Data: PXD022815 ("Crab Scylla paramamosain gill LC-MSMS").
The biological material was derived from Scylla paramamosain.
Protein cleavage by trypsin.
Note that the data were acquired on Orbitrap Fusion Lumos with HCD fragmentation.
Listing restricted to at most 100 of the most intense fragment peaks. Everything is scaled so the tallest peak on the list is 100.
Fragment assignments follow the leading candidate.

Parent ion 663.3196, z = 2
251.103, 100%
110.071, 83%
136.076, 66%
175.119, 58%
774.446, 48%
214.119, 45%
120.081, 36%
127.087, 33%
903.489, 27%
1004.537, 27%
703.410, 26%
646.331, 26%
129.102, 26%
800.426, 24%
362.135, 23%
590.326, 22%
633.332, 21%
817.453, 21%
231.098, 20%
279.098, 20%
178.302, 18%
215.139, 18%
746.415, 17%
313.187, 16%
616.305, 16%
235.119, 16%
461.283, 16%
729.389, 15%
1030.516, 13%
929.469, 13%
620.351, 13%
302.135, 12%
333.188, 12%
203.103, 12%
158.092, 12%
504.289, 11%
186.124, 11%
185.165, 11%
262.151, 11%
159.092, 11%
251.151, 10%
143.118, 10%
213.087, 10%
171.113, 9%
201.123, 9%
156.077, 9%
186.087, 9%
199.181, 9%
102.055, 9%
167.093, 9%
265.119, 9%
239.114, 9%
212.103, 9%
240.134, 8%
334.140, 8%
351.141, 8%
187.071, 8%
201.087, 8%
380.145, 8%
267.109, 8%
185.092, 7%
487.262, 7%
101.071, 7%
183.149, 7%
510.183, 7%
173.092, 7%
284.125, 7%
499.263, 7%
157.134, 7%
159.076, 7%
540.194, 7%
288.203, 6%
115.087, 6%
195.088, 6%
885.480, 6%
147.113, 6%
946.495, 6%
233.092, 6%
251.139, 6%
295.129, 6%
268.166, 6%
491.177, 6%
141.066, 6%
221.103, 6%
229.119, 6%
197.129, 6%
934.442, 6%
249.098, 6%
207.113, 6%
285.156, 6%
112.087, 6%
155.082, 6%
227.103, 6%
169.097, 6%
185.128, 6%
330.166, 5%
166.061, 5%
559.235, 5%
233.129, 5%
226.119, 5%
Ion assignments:
- y1, 175.119
- y2, 262.151
- y3, 333.188
- y4, 504.289
- y5, 633.332
- y6, 746.415
- y7, 817.453
- y8, 946.495
- b2, 279.098
- b3, 380.145
- y1-NH3, 158.092
- y4-NH3, 487.262
- y5-NH3, 616.305
- y6-NH3, 729.389
- y7-NH3, 800.426
- y8-NH3, 929.469
- y9-NH3, 1030.516
- b3-H2O, 362.135
- b4-H2O, 491.177
- a2, 251.103
- internal-TEA-H2O, 284.125
- internal-TEA, 302.135
- immonium E, 102.055
- immonium R-NH3, 112.087
- immonium Y, 136.076
Candidate sequences: {"DYTEAIEK(carb)ASR": "very likely, 90%"}
Modified residues: carbamylation on K8 | Molecular formula: C55H88N16O22 | Monoisotopic mass: 1324.6259 Da | Matched intensity: 36% | Protein match: Microtubule-actin cross-linking factor 1 (O3P69_011965, A0AAW0SK90) | Protein's organism: Scylla paramamosain | Neutral mass: 1324.625 Da